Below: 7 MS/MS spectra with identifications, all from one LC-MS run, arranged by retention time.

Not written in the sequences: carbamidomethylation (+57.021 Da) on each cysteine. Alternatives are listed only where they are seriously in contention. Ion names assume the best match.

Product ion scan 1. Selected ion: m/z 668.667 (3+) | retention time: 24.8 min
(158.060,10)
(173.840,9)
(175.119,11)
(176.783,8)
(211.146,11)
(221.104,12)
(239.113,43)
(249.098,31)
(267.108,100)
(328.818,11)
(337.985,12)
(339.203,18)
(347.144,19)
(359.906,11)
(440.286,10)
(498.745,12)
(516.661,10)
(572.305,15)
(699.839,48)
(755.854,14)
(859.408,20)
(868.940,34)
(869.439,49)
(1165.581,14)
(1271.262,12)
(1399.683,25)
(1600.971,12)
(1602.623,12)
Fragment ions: 572.31 y(6), 859.41 y(9) +SAE, 498.75 y(10)^2+ +H, 699.84 y(14)^2+, 868.94 y(17)^2+ +PLQ, 267.11 b(2) +HE, 249.10 b(2)-18, 755.85 b(14)-18^2+, 239.11 a(2), 211.15 int. PL, 339.20 int. PLQ, 869.44 y(17)^2+ iso1
Sequence: HEPLQPPAHHSAEPAEAGK as its M+1 isotope
Chance of being right: 90%
Lower-ranked matches: n/a
Monoisotopic mass: 2001.9657 Da; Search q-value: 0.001; From protein: Methyl-CpG-binding protein 2 (MECP2, A0A6J2E430); Residues the ladder does not order: H1-E2, P3-Q5, P6-H9, S11-E13, P14-K19

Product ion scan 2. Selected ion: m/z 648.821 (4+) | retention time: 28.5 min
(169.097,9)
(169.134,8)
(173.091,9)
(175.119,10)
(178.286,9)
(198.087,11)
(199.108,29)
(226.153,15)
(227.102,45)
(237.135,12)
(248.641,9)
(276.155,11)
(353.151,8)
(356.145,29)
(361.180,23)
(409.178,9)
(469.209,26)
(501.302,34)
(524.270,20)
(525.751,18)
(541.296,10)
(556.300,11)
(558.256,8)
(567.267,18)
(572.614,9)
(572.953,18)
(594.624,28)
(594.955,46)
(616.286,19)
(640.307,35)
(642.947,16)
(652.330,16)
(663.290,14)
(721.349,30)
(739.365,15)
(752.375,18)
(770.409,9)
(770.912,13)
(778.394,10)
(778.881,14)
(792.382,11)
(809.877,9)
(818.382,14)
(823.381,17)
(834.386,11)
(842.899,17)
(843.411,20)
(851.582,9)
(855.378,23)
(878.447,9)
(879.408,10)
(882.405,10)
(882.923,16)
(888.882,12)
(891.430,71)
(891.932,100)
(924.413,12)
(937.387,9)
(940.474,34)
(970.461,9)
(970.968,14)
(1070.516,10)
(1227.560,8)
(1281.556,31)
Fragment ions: 276.16 y(2) +EK, 501.30 y(4) +PK, 842.90 y(14)^2+, 891.43 y(15)^2+ +P, 594.62 y(15)^3+, 970.46 y(17)^2+ +SA, 199.11 b(2) +TP, 524.27 b(5) +EPV, 652.33 b(6) +Q, 739.37 b(7) +S, 834.39 y(14)-17^2+, 882.92 y(15)-17^2+, 721.35 b(7)-18, 792.38 b(8)-18, 879.41 b(16)-18^2+, 356.15 int. PEE, 594.96 y(15)^3+ iso1, 891.93 y(15)^2+ iso1, 970.97 y(17)^2+ iso1
Sequence: TPEPVQSAPEEESHKESEVPKEK as its M+1 isotope
Chance of being right: 90%
Lower-ranked matches: n/a
Monoisotopic mass: 2590.2399 Da; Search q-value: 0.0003; From protein: Ankyrin-2 isoform X1 (ANK2, A0A6P9FIP4); Residues the ladder does not order: T1-P2, E3-V5, E10-V19, P20-K21, E22-K23

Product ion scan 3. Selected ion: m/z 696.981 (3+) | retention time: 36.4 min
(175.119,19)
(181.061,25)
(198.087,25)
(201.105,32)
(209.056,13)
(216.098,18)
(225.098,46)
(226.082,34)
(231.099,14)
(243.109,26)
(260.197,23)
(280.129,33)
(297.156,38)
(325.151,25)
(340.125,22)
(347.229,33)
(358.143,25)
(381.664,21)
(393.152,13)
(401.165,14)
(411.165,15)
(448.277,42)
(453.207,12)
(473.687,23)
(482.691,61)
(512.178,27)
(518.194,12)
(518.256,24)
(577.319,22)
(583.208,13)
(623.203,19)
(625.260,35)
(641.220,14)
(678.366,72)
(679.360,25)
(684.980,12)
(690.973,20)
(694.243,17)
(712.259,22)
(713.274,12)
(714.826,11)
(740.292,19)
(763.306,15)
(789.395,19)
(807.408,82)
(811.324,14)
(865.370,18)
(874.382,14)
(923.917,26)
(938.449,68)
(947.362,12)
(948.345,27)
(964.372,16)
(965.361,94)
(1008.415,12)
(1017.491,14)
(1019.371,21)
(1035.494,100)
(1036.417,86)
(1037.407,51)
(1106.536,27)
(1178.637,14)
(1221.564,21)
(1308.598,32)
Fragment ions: 260.20 y(2) +LK, 347.23 y(3) +S, 448.28 y(4) +T, 577.32 y(5) +E, 678.37 y(6) +T, 807.41 y(7) +E, 938.45 y(8) +M, 1035.49 y(9) +P, 518.26 y(9)^2+, 1106.54 y(10) +A, 1221.56 y(11) +D, 1308.60 y(12) +S, 243.11 b(2) +QN, 789.40 y(7)-18, 1017.49 y(9)-18, 865.37 y(16)-17^2+, 225.10 b(2)-18, 226.08 b(2)-17, 325.15 b(3)-17, 453.21 b(4)-18, 625.26 b(6)-18, 763.31 b(7)-17, 381.66 b(7)-18^2+, 964.37 b(9)-18, 965.36 b(9)-17, 482.69 b(9)-18^2+, 690.97 precursor-17^3+, 231.10 int. ET, 340.13 int. DHS, 358.14 int. PME, 401.17 int. VEGD, 411.17 int. HSDA
Sequence: QNVEGDHSDAPMETETSLK as its M+1 isotope
Chance of being right: 99%
Lower-ranked matches: n/a
Monoisotopic mass: 2086.9113 Da; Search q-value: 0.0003; From protein: Heat shock 70 kDa protein 4L (HSPA4L, A0A6J2DDX6); Residues the ladder does not order: Q1-N2, V3-H7, L18-K19

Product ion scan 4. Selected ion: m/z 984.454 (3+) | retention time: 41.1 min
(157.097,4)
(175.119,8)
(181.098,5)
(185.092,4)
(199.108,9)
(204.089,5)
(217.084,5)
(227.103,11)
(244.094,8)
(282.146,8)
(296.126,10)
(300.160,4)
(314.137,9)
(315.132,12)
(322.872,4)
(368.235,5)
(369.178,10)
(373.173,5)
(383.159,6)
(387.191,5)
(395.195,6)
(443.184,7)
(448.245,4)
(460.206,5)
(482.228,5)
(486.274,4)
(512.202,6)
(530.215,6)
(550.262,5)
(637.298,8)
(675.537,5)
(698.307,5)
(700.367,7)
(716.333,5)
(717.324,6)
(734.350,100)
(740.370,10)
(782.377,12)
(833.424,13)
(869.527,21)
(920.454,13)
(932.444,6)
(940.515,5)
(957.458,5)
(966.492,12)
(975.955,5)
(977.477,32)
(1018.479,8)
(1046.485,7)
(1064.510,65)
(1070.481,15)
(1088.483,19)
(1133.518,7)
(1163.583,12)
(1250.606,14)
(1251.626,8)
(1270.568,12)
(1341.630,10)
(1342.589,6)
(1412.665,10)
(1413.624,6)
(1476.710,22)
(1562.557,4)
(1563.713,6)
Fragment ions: 175.12 y(1) +R, 550.26 y(6), 637.30 y(7) +S, 734.35 y(8) +P, 833.42 y(9) +V, 920.45 y(10) +S, 977.48 y(11) +G, 1064.51 y(12) +S, 1163.58 y(13) +V, 1250.61 y(14) +S, 1476.71 y(16) +PE, 1563.71 y(17) +S, 782.38 y(17)^2+, 373.17 b(3) +EDK, 460.21 b(4) +S, 1088.48 b(10), 716.33 y(8)-18, 717.32 y(8)-17, 1046.49 y(12)-18, 443.18 b(4)-17, 314.14 b(6)-17^2+, 1070.48 b(10)-18, 217.08 a(2), 181.10 int. PT-18, 199.11 int. PT, 227.10 int. PE, 282.15 int. PTT-18, 300.16 int. PTT, 387.19 int. PTTS, 530.22 int. PSEES
Sequence: EDKSPSEESVPTTSPESVSGSVPSSGSSGR as its M+1 isotope
Chance of being right: 99%
Lower-ranked matches: n/a
Monoisotopic mass: 2949.3323 Da; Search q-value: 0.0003; From protein: UV excision repair protein RAD23 (RAD23A, A0A6J2CG80); Residues the ladder does not order: E1-K3, P5-V10, P11-T13, P15-E16, S25-G29

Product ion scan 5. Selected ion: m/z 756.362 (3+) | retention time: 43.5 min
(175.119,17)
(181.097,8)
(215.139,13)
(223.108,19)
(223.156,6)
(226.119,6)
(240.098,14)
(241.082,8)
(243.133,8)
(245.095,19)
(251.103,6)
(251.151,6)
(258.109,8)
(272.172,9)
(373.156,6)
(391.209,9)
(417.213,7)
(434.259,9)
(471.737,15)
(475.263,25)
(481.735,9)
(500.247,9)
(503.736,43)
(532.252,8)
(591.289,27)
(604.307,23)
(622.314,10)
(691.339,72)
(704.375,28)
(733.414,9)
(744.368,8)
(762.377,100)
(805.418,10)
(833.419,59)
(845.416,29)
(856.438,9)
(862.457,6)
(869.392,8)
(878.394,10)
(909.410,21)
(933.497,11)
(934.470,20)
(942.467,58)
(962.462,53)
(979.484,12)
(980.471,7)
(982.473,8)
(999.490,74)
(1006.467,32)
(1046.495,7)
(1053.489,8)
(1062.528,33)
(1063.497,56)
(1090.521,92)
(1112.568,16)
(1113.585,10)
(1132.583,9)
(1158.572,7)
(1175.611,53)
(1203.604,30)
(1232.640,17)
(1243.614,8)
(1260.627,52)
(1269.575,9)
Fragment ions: 175.12 y(1) +R, 475.26 y(4) +TQA, 604.31 y(5) +E, 691.34 y(6) +S, 762.38 y(7) +A, 909.41 y(8) +M(ox), 1006.47 y(9) +P, 503.74 y(9)^2+, 1063.50 y(10) +G, 532.25 y(10)^2+, 391.21 b(3) +AYR, 591.29 b(5) +AE, 704.38 b(6) +L, 833.42 b(7) +E, 417.21 b(7)^2+, 962.46 b(8) +E, 481.74 b(8)^2+, 1090.52 b(9) +Q, 1203.60 b(10) +L, 1260.63 b(11) +G, 1046.50 b(19)^2+, 744.37 y(7)-18, 845.42 y(8)-64, 942.47 y(9)-64, 471.74 y(9)-64^2+, 999.49 y(10)-64, 500.25 y(10)-64^2+, 1112.57 y(11)-64, 1158.57 y(11)-18, 805.42 a(7), 934.47 a(8), 1062.53 a(9), 1175.61 a(10), 1232.64 a(11), 215.14 int. EL-28, 240.10 int. EQ-18, 243.13 int. EL, 245.10 int. PM(ox), 258.11 int. EQ, 373.16 int. GPM(ox)A
Sequence: AYRAELEEQLGPM(ox)ASETQAR as its M+1 isotope
Chance of being right: 85%
Lower-ranked matches: n/a
Monoisotopic mass: 2265.0696 Da; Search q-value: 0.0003; From protein: Apolipoprotein E (APOE, Q7M2U7); Residues the ladder does not order: A1-R3, A4-E5, T17-A19

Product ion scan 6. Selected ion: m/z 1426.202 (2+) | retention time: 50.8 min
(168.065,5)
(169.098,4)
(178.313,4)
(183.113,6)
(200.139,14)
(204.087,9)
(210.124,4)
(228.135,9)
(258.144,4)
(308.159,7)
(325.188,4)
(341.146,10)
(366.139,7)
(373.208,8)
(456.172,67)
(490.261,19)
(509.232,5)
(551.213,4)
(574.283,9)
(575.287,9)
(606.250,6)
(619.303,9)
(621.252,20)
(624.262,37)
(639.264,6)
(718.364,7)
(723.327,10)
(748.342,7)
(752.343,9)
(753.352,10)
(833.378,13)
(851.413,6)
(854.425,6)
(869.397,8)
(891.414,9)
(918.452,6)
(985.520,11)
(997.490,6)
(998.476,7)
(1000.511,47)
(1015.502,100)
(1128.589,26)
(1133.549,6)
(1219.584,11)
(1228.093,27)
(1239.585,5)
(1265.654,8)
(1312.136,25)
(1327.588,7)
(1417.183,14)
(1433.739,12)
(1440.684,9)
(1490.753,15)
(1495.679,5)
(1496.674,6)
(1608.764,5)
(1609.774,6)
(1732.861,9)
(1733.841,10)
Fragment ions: 490.26 y(4), 619.30 y(5) +E, 748.34 y(6) +E, 918.45 y(8) +GL, 1015.50 y(9) +P, 1128.59 y(10) +L, 1265.65 y(11) +H, 1433.74 y(13) +PA, 1490.75 y(14) +G, 1732.86 y(16) +NQ, 1000.51 y(19)^2+ +PAV, 1228.09 y(24)^2+, 1312.14 y(26)^2+ +PA, 228.14 b(2) +QV, 325.19 b(3) +P, 258.14 y(2)-17, 997.49 y(9)-18, 998.48 y(9)-17, 1219.58 y(24)-17^2+, 210.12 b(2)-18, 308.16 b(3)-17, 833.38 b(9)-18, 200.14 a(2), 1417.18 precursor-17^2+, 169.10 int. PA, 341.15 int. PGGE, 456.17 int. PGGED, 509.23 int. PAPGGE
Sequence: QVPAPGGEDPAVNQGPAHLPGLEESQQK as its M+1 isotope
Chance of being right: 90%
Lower-ranked matches: n/a
Monoisotopic mass: 2849.3944 Da; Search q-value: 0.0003; From protein: Fetuin-B (FETUB, A0A6J2CI66); Residues the ladder does not order: Q1-V2, P5-D9, P10-V12, N13-Q14, P16-A17, G21-L22, S25-K28

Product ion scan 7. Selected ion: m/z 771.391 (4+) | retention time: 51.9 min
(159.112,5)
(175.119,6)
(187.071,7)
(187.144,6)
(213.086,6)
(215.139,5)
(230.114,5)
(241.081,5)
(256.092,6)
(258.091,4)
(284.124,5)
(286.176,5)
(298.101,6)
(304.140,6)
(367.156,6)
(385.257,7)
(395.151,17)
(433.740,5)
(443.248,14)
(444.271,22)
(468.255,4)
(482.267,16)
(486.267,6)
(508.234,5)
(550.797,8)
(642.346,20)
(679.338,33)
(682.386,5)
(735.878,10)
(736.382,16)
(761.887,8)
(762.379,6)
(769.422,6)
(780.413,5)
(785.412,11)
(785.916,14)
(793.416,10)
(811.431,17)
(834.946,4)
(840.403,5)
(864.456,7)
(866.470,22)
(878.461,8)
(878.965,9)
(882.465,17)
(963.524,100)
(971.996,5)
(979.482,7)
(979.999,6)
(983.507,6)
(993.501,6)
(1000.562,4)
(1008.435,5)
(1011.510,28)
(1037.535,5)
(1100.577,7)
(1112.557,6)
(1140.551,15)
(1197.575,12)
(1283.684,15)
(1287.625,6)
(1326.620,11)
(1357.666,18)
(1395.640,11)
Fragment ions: 175.12 y(1) +R, 385.26 y(3) +PL, 769.42 y(7), 866.47 y(8) +P, 433.74 y(8)^2+, 963.52 y(9) +P, 482.27 y(9)^2+, 1100.58 y(10) +H, 550.80 y(10)^2+, 1357.67 y(12) +PC, 679.34 y(12)^2+, 735.88 y(13)^2+ +L, 785.41 y(14)^2+ +V, 834.95 y(15)^2+ +V, 878.46 y(16)^2+ +S, 486.27 b(4), 682.39 b(6) +PV, 811.43 b(7) +E, 882.47 b(8) +A, 1011.51 b(9) +E, 1140.55 b(10) +E, 1197.58 b(11) +G, 1326.62 b(12) +E, 213.09 b(2)-18, 468.26 b(4)-18, 793.42 b(7)-18, 864.46 b(8)-18, 993.50 b(9)-18, 1395.64 b(13)-18, 1112.56 a(10), 187.07 int. EG, 258.09 int. PC, 286.18 int. SVV, 395.15 int. PCH, 508.23 int. LPCH, 736.38 y(13)^2+ iso1, 785.92 y(14)^2+ iso1, 878.97 y(16)^2+ iso1
Sequence: ETVRPVEAEEGESVVLPCHPPPSAEPLR as its M+1 isotope
Chance of being right: 99%
Lower-ranked matches: n/a
Monoisotopic mass: 3080.5237 Da; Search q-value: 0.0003; From protein: Neural cell adhesion molecule L1 (L1CAM, A0A6J2EEB5); Residues the ladder does not order: E1-R4, P5-V6, P17-C18, P22-E25, P26-L27

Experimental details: Species: Zalophus californianus. Proteomics of cerebrospinal fluid from stranded California sea lions to find candidate biomarkers of domoic acid toxicosis. Animals were grouped as acute toxicosis (n=8), chronic toxicosis (n=19) or no toxicosis (n=13), with 40 post-mortem CSF samples analysed label-free. Experimental condition: material: cerebrospinal fluid; setting: stranded animals in rehabilitation, collected post-mortem. Protease for the digest: trypsin. MS/MS acquired on Orbitrap Fusion Lumos.